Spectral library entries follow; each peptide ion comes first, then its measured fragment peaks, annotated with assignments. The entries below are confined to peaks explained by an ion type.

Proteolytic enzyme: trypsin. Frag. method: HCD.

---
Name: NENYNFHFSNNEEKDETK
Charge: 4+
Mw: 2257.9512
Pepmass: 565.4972
mz: [216.099,226.083,227.066,244.093,248.161,250.119,278.115,285.135,377.202,492.228,493.227,580.271,597.264,620.326,634.609,670.803,731.351,739.336,749.372,875.383]
intensity: [0.665,0.300,0.231,0.469,1.000,0.334,0.241,0.214,0.333,0.418,0.535,0.244,0.285,0.275,0.223,0.615,0.252,0.386,0.444,0.257]
ion: ["a2","b2-H2O","b2-NH3","b2","y2","internal NY-CO","internal NY","internal FH","y3","y4","y12 3+","y14 3+","y10 2+","y5","y15 3+","y11 2+","y6-H2O","y12 2+","y6","b14-H2O 2+"]
Posterior probability: 0.99